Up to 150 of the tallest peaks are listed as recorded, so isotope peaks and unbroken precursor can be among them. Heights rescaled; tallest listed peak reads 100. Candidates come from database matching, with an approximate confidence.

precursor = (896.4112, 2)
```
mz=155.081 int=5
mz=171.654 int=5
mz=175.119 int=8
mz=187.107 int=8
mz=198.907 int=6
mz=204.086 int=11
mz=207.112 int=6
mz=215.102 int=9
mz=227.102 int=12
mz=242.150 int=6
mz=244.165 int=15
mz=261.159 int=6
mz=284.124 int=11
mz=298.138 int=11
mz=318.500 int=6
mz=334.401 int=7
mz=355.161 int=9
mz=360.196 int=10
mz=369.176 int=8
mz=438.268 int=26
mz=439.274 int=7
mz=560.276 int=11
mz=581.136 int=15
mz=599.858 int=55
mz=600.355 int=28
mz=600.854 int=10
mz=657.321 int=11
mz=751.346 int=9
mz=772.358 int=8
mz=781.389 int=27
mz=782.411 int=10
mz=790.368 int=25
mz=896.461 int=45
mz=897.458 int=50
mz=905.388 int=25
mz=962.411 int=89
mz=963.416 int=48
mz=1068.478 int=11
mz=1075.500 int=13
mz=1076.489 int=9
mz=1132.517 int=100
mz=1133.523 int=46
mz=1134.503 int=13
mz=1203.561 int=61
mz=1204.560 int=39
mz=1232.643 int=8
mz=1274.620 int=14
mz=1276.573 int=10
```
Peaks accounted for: 175.119 is y(1) +R, 360.196 is y(4) +AGG, 560.276 is y(6) +AE, 790.368 is y(8) +TE, 905.388 is y(9) +D, 962.411 is y(10) +G, 1075.500 is y(11) +L, 1132.517 is y(12) +G, 1203.561 is y(13) +A, 772.358 is y(8)-H2O, 207.112 is a(2), 155.081 is int GP, 227.102 is int PE, 242.150 is int AGL, 284.124 is int GPE, 298.138 is int PEA, 355.161 is int AGPE, 369.176 is int PEAA, 963.416 is y(10) iso1, 1133.523 is y(12) iso1, 1204.560 is y(13) iso1
Candidate sequences:
1. YAGPEAAGLGDTEAEAGGR, 0.99
Modifications: none
Theoretical neutral mass: 1790.8071 Da
Explained intensity: 56%
Bonds covered: 9 of 18
Protein match: ATP-dependent RNA helicase (Ddx51, A0A0G2K4S4)
Residues: 61-79
Precursor neutral mass: 1790.808 Da

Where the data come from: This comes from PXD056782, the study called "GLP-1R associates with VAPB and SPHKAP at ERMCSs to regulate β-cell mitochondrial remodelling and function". The sample was sourced from Rattus norvegicus. The sample: material: beta cell line (insulinoma cells); extract: anti-FLAG co-immunoprecipitate, on-bead tryptic digest. Cleaved with trypsin. The peptide ions were fragmented by HCD; the mass spectrometer was Q Exactive.